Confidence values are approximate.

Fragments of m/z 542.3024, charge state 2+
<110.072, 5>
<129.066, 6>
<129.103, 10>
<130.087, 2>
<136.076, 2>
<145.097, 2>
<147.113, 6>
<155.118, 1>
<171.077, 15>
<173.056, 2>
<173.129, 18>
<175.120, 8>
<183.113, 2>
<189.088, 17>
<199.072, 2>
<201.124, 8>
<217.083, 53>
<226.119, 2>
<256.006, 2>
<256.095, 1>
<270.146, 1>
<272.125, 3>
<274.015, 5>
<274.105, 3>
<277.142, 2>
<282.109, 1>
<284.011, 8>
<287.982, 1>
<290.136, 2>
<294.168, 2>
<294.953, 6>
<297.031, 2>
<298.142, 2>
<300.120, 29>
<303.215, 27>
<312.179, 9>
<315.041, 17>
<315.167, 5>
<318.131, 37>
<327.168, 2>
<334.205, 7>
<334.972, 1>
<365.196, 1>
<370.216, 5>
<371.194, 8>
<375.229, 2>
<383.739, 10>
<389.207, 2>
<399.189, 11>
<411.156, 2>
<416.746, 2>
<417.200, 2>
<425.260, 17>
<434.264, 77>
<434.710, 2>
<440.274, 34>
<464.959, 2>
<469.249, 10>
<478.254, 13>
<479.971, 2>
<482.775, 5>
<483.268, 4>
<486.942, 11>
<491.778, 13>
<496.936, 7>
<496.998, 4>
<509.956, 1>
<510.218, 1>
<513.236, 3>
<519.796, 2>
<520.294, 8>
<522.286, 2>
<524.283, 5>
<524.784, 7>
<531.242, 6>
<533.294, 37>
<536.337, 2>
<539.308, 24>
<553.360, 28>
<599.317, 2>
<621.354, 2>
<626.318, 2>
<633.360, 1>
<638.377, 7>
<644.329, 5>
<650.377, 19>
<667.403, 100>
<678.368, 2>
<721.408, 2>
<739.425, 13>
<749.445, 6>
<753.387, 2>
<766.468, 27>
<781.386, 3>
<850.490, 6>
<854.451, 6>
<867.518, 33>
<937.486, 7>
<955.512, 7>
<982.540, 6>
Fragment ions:
110.072  H immonium
129.103  y1-H2O
130.087  y1-NH3
147.113  y1
173.129  int TV-CO
183.113  int TV-H2O
189.088  a2
199.072  b2-H2O
201.124  int TV
217.083  b2
290.136  a3
294.168  int HR
300.120  b3-H2O
303.215  y2
315.167  int TVN
318.131  b3
334.205  y5++
365.196  int NLH
375.229  y6-NH3++
383.739  y6++
389.207  a4
399.189  b4-H2O
417.200  b4
425.260  y7-H2O++
434.264  y7++
440.274  y3
469.249  b8++
482.775  y8-H2O++
483.268  y8-NH3++
491.778  y8++
513.236  b5-H2O
531.242  b5
533.294  p-H2O++
536.337  y4-NH3
553.360  y4
626.318  b6-H2O
644.329  b6
650.377  y5-NH3
667.403  y5
749.445  y6-NH3
753.387  a7
766.468  y6
781.386  b7
850.490  y7-NH3
867.518  y7
937.486  b8
982.540  y8
Sequence: TDTVNLHRK
Certainty: confident
PTMs: none; Chemical formula: C45H78N16O15; Protein: Ras-related protein Rab-9A (RAB9A, P51151); Protein positions: 185-193; Species: Homo sapiens; Observed mass: 1082.590 Da; Order not fixed by the main ion series: none

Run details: The biological source of the sample is Homo sapiens. The technique used to fragment the peptides was HCD.